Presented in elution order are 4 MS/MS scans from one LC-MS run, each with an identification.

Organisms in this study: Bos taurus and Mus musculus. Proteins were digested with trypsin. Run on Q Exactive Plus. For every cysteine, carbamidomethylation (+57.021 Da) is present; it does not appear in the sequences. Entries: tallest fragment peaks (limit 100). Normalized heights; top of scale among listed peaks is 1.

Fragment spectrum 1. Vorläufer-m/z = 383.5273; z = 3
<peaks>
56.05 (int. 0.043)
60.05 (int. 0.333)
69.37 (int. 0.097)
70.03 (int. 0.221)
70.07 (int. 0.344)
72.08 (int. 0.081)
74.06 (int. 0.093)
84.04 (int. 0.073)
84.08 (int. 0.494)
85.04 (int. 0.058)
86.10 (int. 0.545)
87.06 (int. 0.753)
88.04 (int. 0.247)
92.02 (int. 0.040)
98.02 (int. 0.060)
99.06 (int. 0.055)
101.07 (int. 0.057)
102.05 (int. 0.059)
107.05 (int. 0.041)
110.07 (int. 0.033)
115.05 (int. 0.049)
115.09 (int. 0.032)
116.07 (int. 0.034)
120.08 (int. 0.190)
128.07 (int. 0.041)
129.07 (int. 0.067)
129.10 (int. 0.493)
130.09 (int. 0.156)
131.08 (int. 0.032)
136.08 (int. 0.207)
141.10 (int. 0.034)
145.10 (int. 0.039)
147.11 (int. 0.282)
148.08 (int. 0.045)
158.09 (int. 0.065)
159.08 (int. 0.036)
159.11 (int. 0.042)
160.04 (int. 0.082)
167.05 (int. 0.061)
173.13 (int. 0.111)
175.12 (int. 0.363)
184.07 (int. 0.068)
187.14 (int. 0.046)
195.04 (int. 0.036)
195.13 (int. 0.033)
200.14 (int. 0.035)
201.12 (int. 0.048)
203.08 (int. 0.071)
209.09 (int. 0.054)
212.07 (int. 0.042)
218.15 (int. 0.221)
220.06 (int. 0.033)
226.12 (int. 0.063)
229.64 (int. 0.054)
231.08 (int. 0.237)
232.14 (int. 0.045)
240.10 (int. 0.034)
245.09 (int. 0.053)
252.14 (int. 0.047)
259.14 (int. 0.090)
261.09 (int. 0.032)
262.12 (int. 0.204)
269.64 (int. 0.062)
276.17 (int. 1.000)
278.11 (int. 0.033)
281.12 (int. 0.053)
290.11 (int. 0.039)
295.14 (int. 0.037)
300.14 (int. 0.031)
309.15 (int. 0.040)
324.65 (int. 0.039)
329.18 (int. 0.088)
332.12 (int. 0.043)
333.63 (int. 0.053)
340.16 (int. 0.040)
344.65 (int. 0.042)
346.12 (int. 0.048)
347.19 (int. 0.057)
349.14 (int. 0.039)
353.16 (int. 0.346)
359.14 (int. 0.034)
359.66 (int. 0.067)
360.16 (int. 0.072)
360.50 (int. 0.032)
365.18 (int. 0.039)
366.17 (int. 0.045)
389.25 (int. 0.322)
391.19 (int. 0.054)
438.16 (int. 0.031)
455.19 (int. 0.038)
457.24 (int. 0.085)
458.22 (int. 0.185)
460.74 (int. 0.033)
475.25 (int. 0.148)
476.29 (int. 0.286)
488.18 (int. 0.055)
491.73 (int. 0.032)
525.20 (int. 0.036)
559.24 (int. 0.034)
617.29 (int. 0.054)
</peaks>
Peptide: NNKDSNSLTR
Conf.: 99%
Competing matches: n/a
Organism: Mus musculus; Neutral mass: 1147.560 Da
Annotated peaks:
immonium S 60.05
immonium T 74.06
immonium K-NH3 84.08
immonium L/I 86.10
a1 87.06
immonium D 88.04
y1-NH3 158.09
y1 175.12
y3 2+ 195.13
b2-NH3 212.07
y4-H2O 2+ 229.64
y2-NH3 259.14
y2 276.17
b3-NH3 340.16
y3 389.25
b4-NH3 455.19
y8 2+ 460.74
y4 476.29
b5 559.24

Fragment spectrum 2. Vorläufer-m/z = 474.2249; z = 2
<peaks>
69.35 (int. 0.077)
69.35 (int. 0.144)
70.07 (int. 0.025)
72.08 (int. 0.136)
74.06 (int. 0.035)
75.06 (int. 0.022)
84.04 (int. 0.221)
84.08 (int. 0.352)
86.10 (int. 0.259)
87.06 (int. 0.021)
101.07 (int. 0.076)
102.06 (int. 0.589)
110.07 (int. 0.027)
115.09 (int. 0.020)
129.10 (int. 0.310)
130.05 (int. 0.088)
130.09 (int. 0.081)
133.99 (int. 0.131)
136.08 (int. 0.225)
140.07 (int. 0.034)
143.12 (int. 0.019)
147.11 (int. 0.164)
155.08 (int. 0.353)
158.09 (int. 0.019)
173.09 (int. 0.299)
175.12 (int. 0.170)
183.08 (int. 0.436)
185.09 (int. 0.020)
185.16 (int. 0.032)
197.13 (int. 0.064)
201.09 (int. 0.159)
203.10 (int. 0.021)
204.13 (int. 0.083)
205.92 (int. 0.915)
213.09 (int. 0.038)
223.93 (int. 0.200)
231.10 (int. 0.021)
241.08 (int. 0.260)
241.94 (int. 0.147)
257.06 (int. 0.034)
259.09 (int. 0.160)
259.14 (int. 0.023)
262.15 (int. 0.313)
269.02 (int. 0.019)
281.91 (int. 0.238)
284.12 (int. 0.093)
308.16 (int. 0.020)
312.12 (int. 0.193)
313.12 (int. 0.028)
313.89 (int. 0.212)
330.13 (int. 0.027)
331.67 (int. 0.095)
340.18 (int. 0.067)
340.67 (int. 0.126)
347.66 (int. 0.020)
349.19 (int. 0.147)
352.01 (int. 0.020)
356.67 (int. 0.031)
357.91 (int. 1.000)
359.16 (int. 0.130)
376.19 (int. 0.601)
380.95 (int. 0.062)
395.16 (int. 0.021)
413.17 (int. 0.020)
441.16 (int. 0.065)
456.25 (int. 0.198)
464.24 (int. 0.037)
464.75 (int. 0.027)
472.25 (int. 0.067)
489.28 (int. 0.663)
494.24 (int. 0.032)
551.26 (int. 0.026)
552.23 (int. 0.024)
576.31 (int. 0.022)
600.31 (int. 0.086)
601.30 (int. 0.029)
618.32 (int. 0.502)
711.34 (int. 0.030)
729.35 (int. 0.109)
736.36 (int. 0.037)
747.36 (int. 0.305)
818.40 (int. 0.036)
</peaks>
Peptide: EAEELNSR
Conf.: 99%
Competing matches: n/a
Neutral mass: 946.435 Da
Annotated peaks:
immonium E-H2O 84.04
immonium L/I 86.10
immonium N 87.06
a1 102.06
y1-NH3 158.09
a2 173.09
y1 175.12
b2-H2O 183.08
b2 201.09
int EE-CO 231.10
int EE-H2O 241.08
int EE 259.09
y2 262.15
b3-H2O 312.12
b3 330.13
y3-NH3 359.16
y3 376.19
b4-H2O 441.16
y4-NH3 472.25
y4 489.28
y5-H2O 600.31
y5 618.32
y6-H2O 729.35
y6 747.36
y7 818.40

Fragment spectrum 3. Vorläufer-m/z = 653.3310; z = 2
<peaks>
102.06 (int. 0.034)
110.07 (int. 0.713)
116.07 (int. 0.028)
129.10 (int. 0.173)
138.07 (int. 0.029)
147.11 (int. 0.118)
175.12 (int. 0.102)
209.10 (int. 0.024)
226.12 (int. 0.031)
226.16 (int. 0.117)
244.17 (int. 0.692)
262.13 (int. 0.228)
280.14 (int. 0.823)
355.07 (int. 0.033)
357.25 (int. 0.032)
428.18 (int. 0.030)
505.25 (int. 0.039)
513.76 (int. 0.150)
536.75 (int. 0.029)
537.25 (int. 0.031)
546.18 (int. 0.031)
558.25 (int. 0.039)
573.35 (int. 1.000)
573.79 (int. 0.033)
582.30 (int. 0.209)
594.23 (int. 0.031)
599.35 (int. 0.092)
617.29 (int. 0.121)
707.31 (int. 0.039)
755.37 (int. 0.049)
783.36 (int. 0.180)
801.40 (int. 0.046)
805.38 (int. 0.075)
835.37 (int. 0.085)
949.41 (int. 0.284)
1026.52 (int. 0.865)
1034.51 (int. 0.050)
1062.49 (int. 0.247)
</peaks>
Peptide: AAHPQSDGANLPK
Conf.: 99%
Competing matches: n/a
Organism: Mus musculus; Neutral mass: 1304.647 Da
Annotated peaks:
immonium H 110.07
y1-H2O 129.10
y1 147.11
int AH 209.10
int PQ 226.12
y2-H2O 226.16
y2 244.17
b3-H2O 262.13
b3 280.14
y3 357.25
b5 505.25
y10 2+ 513.76
y11-NH3 2+ 573.79
y11 2+ 582.30
y6 599.35
b7 707.31
y8 801.40
b9 835.37
b10 949.41
y10 1026.52
b11 1062.49

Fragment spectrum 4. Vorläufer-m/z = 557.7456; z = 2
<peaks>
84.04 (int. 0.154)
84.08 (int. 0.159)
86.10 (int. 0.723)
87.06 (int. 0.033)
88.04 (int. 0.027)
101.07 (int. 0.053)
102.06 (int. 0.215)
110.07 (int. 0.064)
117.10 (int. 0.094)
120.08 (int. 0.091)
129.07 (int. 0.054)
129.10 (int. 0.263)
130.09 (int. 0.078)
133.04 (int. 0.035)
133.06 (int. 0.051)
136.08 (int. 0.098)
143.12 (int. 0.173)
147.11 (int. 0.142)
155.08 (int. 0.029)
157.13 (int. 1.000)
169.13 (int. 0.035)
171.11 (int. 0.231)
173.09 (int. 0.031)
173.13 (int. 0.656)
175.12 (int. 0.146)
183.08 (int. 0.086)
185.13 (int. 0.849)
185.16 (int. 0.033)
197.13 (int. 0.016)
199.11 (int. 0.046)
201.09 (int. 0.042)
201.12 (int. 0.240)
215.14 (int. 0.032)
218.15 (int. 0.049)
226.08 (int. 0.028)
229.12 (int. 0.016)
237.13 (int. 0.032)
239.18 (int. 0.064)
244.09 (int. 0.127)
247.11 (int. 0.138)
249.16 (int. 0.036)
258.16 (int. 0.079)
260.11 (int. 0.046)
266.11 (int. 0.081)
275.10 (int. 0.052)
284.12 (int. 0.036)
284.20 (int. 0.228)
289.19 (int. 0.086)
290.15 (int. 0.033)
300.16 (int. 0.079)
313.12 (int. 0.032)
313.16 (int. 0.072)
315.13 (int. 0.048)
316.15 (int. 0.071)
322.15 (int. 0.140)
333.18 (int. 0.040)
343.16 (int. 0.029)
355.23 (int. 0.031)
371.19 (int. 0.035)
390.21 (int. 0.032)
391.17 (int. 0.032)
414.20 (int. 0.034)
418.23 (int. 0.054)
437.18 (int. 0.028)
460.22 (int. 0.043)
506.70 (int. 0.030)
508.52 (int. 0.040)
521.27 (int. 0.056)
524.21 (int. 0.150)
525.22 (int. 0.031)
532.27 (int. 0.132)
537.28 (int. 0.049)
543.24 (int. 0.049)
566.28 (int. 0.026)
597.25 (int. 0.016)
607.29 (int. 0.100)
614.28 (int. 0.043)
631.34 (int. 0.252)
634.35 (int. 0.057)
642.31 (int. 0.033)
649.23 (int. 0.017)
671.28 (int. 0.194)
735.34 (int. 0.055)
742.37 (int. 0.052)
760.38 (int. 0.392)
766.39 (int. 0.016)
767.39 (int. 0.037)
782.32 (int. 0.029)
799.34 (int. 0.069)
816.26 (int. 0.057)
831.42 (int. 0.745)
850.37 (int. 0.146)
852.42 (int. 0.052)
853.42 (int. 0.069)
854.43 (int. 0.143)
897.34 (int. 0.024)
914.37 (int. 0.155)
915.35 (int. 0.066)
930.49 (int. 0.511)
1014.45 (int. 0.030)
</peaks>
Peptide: SLDQFSDM(ox)R
Conf.: 99%
Competing matches: n/a
Organism: Mus musculus; Neutral mass: 1113.477 Da
Annotated peaks:
immonium Q-NH3 84.04
immonium L/I 86.10
immonium D 88.04
immonium Q 101.07
immonium F 120.08
a2 173.13
y1 175.12
b2 201.12
y2-CH4SO 258.16
b3 316.15
y2 322.15
y6-H2O 2+ 391.17
y3 437.18
y4-CH4SO 460.22
y4 524.21
y5-CH4SO 607.29
y5 671.28
y6-NH3 782.32
y6 799.34
y7-CH4SO 850.37
y7-NH3 897.34
y7 914.37